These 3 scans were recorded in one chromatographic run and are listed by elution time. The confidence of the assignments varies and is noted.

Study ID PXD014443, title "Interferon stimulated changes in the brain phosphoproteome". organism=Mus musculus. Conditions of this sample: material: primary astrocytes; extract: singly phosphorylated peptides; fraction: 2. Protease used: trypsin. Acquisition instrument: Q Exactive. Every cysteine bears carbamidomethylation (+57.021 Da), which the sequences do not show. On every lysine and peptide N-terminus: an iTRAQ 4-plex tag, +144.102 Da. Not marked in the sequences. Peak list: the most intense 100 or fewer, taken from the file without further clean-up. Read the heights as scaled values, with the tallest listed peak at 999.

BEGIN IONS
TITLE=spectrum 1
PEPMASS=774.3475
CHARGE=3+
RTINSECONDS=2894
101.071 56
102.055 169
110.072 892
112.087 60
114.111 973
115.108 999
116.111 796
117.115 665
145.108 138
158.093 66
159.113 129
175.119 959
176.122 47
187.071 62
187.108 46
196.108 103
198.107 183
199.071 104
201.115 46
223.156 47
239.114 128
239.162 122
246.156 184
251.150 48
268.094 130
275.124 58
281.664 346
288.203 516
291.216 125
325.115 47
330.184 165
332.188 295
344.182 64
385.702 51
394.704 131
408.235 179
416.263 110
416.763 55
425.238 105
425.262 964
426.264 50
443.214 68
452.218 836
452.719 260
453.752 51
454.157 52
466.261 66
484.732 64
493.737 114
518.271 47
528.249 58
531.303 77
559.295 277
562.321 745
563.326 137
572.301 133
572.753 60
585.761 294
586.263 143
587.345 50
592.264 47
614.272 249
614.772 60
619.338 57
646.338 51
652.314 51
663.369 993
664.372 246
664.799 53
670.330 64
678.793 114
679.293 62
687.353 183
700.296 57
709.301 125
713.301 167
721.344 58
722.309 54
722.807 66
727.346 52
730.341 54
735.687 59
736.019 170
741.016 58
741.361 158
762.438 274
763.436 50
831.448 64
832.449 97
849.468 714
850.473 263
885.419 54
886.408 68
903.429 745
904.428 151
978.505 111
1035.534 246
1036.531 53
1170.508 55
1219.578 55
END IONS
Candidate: REEQTDT(+79.97)SDGESVTHHIR
Match confidence: leaning, 65%
Other contenders: REEQTDTS(+79.97)DGESVTHHIR (doubtful, 35%)
The peaks do not settle the modification site.
Assignments for the first candidate: 101.071 -> Imm-Q, 102.055 -> Imm-E, 110.072 -> Imm-H, 112.087 -> Imm-R-17, 114.111 -> reporter, 115.108 -> reporter, 116.111 -> reporter, 117.115 -> reporter, 145.108 -> cleaved tag, 158.093 -> y1-17, 159.113 -> SV-28 internal, 175.119 -> y1, 176.122 -> y1 13C, 187.071 -> GE internal, 187.108 -> SV internal, 223.156 -> HI-28 internal, 239.114 -> TH internal, 251.150 -> HI internal, 275.124 -> HH internal, 281.664 -> y4^2+, 288.203 -> y2, 332.188 -> y5^2+, 344.182 -> b4^2+, 385.702 -> b5-18^2+, 394.704 -> b5^2+, 408.235 -> y3-17, 425.238 -> y7^2+, 425.262 -> y3, 426.264 -> y3 13C, 443.214 -> b6-18^2+, 452.218 -> b6^2+, 452.719 -> b6^2+ 13C, 493.737 -> b7-98^2+, 518.271 -> y9^2+, 531.303 -> a3, 559.295 -> b3, 562.321 -> y4, 563.326 -> y4 13C, 646.338 -> y5-17, 663.369 -> y5, 664.372 -> y5 13C, 670.330 -> b4-17, 687.353 -> b4, 762.438 -> y6, 763.436 -> y6 13C, 832.449 -> y7-17, 849.468 -> y7, 850.473 -> y7 13C, 885.419 -> b6-18, 886.408 -> b6-17, 903.429 -> b6, 904.428 -> b6 13C, 978.505 -> y8, 1035.534 -> y9, 1036.531 -> y9 13C, 1219.578 -> y11-18

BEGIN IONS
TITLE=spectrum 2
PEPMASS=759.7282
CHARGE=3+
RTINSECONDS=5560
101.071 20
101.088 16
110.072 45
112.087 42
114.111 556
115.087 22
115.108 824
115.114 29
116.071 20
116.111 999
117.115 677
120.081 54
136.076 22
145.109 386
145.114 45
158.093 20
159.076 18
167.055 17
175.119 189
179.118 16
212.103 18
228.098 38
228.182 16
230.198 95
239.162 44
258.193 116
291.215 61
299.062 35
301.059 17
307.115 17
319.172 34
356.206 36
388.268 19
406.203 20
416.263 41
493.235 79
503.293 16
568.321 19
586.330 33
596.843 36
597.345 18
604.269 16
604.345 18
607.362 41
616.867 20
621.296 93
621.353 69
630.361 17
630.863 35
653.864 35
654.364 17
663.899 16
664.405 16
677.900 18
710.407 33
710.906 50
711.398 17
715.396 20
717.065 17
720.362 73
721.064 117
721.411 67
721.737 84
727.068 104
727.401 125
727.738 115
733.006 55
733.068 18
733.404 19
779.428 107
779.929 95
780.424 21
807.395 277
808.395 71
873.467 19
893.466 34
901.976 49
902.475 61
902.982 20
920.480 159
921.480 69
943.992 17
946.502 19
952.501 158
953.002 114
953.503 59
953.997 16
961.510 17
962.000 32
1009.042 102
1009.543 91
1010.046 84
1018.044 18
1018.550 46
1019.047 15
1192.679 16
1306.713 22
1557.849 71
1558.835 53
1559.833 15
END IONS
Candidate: LTGSTSS(+79.97)LNKLSVQSSGSR
Match confidence: fairly confident, 85%
Other contenders: LTGSTS(+79.97)SLNKLSVQSSGSR (doubtful, 15%)
The peaks do not settle the modification site.
Intensity explained: 70% | Residues the ladder does not order: T2-G3, S6-S7, G17-S18
Assignments for the first candidate: 101.071 -> Imm-Q, 112.087 -> Imm-R-17, 114.111 -> reporter, 115.108 -> reporter, 115.114 -> reporter, 116.111 -> reporter, 117.115 -> reporter, 145.109 -> cleaved tag, 158.093 -> y1-17, 159.076 -> TG internal, 175.119 -> y1, 230.198 -> a1, 258.193 -> b1, 319.172 -> y3, 388.268 -> a3, 406.203 -> y4, 416.263 -> b3, 493.235 -> y5, 503.293 -> b4, 586.330 -> b5-18, 596.843 -> y10^2+, 597.345 -> y10^2+ 13C, 604.269 -> y6-17, 604.345 -> b5, 621.296 -> y6, 630.361 -> b10-98^2+, 653.864 -> y11^2+, 654.364 -> y11^2+ 13C, 710.407 -> y12^2+, 710.906 -> y12^2+ 13C, 720.362 -> y7, 727.068 -> parent-98^3+, 727.401 -> parent-98^3+ 13C, 727.738 -> parent-98^3+ 13C2, 807.395 -> y8, 808.395 -> y8 13C, 902.475 -> y9-18, 920.480 -> y9, 921.480 -> y9 13C, 961.510 -> y18-98^2+, 1192.679 -> y10, 1306.713 -> y11

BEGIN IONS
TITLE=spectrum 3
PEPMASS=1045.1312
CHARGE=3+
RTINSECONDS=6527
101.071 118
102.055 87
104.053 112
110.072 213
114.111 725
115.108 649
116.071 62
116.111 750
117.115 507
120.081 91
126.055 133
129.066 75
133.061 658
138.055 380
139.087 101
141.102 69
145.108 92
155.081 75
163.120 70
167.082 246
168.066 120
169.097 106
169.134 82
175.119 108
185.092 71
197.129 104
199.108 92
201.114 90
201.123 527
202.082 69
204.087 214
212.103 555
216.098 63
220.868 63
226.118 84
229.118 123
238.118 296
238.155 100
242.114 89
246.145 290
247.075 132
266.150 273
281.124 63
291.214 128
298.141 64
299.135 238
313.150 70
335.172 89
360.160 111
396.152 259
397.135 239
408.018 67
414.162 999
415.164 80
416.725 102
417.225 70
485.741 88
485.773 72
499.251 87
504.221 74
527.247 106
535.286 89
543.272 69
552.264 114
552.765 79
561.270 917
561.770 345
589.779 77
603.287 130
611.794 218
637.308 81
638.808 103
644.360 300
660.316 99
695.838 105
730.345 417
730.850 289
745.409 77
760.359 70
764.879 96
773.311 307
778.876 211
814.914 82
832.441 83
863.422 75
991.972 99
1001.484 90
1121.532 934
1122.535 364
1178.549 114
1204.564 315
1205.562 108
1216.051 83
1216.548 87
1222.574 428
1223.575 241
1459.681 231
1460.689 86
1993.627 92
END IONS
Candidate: RQSQTSSSDTPAS(+79.97)PVSSSTPNSDIMDIN
Match confidence: fairly confident, 90%
Intensity explained: 62% | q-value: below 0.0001 | Residues the ladder does not order: R1-Q4, S7-D9, S13-D26
Assignments: 101.071 -> Imm-Q, 104.053 -> Imm-M, 114.111 -> reporter, 115.108 -> reporter, 116.111 -> reporter, 117.115 -> reporter, 133.061 -> y1, 145.108 -> cleaved tag, 229.118 -> y2-17, 246.145 -> y2, 281.124 -> PNS-18 internal, 299.135 -> PNS internal, 313.150 -> TPN internal, 360.160 -> DIM internal, 414.162 -> PNSD internal, 415.164 -> PNSD internal 13C, 416.725 -> b6^2+, 417.225 -> b6^2+ 13C, 527.247 -> PNSDI internal, 552.264 -> b9-18^2+, 552.765 -> b9-18^2+ 13C, 561.270 -> b9^2+, 561.770 -> b9^2+ 13C, 603.287 -> b10-17^2+, 611.794 -> b10^2+, 644.360 -> b4, 660.316 -> b11^2+, 695.838 -> b12^2+, 730.345 -> b13-98^2+, 730.850 -> b13-98^2+ 13C, 745.409 -> b5, 778.876 -> b14-98^2+, 832.441 -> b6, 1121.532 -> b9, 1122.535 -> b9 13C, 1204.564 -> b10-18, 1205.562 -> b10-18 13C, 1216.051 -> b23-98^2+, 1216.548 -> b23-98^2+ 13C, 1222.574 -> b10, 1223.575 -> b10 13C, 1459.681 -> b13-98, 1460.689 -> b13-98 13C